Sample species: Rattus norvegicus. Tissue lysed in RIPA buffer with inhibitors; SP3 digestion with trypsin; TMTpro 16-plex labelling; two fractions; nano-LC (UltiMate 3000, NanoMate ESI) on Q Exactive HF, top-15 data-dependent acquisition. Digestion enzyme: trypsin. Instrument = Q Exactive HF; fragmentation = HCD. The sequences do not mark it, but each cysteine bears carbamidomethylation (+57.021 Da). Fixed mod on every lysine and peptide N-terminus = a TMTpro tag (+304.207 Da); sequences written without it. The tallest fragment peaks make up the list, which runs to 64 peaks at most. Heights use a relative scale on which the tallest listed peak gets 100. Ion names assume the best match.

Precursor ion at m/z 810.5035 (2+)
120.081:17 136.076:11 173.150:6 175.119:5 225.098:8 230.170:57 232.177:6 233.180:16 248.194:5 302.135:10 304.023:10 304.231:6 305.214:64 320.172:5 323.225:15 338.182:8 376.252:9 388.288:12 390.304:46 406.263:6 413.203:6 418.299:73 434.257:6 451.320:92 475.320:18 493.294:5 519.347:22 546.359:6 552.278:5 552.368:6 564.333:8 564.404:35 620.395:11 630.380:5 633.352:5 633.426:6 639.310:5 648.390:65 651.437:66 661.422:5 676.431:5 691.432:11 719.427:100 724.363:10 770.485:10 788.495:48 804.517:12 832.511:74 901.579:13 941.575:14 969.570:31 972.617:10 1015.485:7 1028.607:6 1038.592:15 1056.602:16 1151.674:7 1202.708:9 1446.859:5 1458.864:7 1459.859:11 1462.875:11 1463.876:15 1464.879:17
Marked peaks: y1+ 451.32, y2+ 564.40, y3+ 651.44, y4+ 788.50, y5+ 901.58, y6+ 972.62, y8+ 1202.71, b1+ 418.30, b2+ 519.35, b3+ 648.39, b4+ 719.43, b5+ 832.51, b6+ 969.57, b7+ 1056.60, y3-H2O+ 633.43, y4-H2O+ 770.49, b3-H2O+ 630.38, b7-H2O+ 1038.59, b8-H2O+ 1151.67, a1+ 390.30, a3+ 620.40, a4+ 691.43, a5+ 804.52, a6+ 941.58, a7+ 1028.61, HS internal 225.10, TEA internal 302.14, LHS-H2O internal 320.17, LHS internal 338.18, intact tag 305.21
Top hit: ITEALHSIK
Posterior probability: 0.99
Formula: C61[13C]14H128N14[15N]4O20
Intensity explained: 72%
Protein: Carbonic anhydrase 2 (Ca2, P27139)
Location: 159-167
Species: Rattus norvegicus
Order taken from the database: none